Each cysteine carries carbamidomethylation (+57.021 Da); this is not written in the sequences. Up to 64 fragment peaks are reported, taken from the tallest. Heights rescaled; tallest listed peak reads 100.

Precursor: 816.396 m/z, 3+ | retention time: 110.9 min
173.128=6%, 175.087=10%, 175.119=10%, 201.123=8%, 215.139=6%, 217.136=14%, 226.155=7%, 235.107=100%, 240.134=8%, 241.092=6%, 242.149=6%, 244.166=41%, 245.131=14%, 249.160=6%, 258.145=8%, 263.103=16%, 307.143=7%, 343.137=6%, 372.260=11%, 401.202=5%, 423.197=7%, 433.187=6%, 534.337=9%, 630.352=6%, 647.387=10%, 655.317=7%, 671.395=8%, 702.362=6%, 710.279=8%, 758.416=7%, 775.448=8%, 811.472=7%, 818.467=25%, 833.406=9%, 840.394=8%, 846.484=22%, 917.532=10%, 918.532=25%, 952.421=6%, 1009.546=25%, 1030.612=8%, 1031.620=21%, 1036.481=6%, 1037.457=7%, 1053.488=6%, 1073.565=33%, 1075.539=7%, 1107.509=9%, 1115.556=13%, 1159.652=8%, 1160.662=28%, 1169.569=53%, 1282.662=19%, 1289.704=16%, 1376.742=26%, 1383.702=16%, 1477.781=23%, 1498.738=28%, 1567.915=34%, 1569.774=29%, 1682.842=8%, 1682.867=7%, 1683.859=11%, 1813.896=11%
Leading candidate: DFNGSLMLADTLCYAQQFKPK, high, 99%
PTMs: only the fixed ones; Chemical formula: C109H167N27O33S2; Bond coverage: 14 of 20; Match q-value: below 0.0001; From protein: Cytosol aminopeptidase (g.22067, A0A1B6F8M8); Residues: 384-404; Observed mass: 2446.166 Da; Residues whose order the peaks leave open: D1-F2, N3-L6, Q17-F18, P20-K21
What each peak is: 244.166 y2, 372.260 y3, 647.387 y5, 775.448 y6, 846.484 y7, 1009.546 y8, 1169.569 y9, 1282.662 y10, 1383.702 y11, 1498.738 y12, 1569.774 y13, 1682.867 y14, 1813.896 y15, 263.103 b2, 226.155 y2-H2O, 758.416 y6-NH3, 235.107 a2, 173.128 SL-CO internal, 201.123 SL internal, 215.139 TL internal, 217.136 LM-CO internal, 240.134 GSL-H2O internal, 245.131 LM internal, 258.145 GSL internal, 401.202 LADT internal, 1683.859 y14 isotope

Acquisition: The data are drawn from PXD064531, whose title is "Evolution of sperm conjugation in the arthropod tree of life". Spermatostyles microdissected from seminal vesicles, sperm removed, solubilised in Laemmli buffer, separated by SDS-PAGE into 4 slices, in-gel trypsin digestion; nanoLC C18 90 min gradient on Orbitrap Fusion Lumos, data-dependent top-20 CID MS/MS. Experimental condition: organism: Cuerna striata; material: spermatostyles (pooled from several males); extract: SDS-PAGE gel slice, in-gel tryptic digest; fraction: gel slice 2. The sample was digested using trypsin. The mass spectrometer used for acquisition was Orbitrap Fusion Lumos.